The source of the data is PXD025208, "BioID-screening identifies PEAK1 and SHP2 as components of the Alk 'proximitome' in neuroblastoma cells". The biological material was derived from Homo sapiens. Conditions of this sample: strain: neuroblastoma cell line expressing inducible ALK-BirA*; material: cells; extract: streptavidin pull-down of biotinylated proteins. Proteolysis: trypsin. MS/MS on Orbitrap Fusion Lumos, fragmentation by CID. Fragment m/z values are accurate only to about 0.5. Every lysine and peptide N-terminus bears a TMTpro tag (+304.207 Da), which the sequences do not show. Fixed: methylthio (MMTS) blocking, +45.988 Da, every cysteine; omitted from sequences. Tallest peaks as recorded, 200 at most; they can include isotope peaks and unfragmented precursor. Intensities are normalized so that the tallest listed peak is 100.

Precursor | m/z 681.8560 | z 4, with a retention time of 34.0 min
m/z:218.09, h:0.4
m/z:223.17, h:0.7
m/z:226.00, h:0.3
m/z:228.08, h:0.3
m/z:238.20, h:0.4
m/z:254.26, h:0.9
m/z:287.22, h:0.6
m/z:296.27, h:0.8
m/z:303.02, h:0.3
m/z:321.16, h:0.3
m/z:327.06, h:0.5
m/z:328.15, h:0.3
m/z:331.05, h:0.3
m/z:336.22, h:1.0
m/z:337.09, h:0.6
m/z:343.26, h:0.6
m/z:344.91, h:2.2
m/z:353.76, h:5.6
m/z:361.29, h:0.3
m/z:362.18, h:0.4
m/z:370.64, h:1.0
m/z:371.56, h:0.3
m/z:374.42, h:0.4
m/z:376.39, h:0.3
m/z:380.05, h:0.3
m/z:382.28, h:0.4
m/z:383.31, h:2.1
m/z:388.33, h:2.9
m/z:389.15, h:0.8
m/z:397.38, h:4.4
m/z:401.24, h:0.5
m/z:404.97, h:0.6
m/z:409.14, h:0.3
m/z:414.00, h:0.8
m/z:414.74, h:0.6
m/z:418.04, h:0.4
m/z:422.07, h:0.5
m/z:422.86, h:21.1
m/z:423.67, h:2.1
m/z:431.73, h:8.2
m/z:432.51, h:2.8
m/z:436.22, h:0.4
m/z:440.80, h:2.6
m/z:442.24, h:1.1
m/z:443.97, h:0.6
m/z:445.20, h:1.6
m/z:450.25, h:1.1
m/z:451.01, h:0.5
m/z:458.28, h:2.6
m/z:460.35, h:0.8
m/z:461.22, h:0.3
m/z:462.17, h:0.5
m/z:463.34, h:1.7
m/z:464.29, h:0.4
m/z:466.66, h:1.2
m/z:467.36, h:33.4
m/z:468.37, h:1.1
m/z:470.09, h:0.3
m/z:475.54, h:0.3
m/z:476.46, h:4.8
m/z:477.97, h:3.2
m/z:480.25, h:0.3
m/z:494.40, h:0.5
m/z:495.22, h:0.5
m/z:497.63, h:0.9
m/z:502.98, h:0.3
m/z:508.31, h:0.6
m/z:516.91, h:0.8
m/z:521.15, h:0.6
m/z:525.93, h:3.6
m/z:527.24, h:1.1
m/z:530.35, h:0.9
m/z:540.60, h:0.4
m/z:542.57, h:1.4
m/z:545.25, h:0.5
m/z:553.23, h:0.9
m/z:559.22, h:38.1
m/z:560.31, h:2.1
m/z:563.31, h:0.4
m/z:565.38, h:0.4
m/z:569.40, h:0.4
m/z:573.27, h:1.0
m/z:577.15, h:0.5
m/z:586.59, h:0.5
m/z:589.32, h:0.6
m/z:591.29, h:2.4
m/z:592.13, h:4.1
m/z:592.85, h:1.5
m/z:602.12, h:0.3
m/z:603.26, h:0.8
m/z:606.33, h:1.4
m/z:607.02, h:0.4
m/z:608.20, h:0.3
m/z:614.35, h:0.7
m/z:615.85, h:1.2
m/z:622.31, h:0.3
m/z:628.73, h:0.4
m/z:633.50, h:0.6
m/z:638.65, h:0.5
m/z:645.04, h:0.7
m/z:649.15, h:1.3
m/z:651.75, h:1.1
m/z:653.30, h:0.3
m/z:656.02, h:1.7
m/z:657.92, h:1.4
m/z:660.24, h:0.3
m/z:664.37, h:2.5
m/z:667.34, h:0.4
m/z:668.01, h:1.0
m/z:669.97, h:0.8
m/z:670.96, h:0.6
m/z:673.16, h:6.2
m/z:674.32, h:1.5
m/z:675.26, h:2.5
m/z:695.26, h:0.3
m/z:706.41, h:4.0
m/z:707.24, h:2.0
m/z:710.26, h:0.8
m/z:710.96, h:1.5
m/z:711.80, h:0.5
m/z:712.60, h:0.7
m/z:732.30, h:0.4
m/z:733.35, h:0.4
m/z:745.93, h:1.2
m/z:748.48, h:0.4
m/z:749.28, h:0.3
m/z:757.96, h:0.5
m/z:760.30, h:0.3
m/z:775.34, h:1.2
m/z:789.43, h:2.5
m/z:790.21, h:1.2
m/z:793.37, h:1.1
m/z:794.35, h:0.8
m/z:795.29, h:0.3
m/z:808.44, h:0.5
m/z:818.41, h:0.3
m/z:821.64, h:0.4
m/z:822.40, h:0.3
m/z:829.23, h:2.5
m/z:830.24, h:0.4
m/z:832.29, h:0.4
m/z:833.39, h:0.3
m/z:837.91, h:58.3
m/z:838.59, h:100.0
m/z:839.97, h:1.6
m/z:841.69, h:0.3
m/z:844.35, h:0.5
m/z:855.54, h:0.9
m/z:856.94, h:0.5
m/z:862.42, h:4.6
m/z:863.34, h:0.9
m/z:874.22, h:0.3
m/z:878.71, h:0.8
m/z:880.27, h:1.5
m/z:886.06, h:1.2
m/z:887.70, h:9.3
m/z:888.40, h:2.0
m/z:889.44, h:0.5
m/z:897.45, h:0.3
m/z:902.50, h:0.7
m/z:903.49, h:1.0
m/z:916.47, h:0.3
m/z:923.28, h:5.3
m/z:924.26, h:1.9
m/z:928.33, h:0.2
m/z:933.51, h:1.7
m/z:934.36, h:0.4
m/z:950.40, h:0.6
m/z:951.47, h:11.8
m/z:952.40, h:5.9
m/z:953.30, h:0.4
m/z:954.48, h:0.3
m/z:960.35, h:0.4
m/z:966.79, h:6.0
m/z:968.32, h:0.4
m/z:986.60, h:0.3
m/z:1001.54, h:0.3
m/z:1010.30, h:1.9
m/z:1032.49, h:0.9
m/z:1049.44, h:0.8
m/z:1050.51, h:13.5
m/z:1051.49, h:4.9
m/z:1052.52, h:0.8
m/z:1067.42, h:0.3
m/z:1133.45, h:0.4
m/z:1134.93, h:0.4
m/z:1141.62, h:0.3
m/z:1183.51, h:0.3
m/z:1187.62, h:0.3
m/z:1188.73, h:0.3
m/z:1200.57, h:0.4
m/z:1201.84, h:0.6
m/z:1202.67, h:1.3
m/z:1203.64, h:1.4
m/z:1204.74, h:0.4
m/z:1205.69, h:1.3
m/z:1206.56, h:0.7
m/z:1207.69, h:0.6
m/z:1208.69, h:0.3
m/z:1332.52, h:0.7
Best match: GTQDSSAVPSAAHQEAPVTSRPAR [0.99]
Modifications: only the fixed ones; Precursor mass error: +1.4 ppm; Intensity explained: 37%; Cleavages seen: 8 of 23; Taxon: Homo sapiens
Explained peaks:
- y16++, 837.91
- y16+++, 559.22
- b8+, 1050.51
- b7+, 951.47
- y17++, 887.70
- b6-H2O++, 431.73
- y19++, 966.79
- b7+ isotope, 952.40
- y18++, 923.28
- b8+ isotope, 1051.49
- b6-H2O+, 862.42
- y17+++, 592.13
- b4+, 706.41
- y9++, 477.97
- y15++, 789.43
- b3+, 591.29
- b4+ isotope, 707.24
- b6-H2O+ isotope, 863.34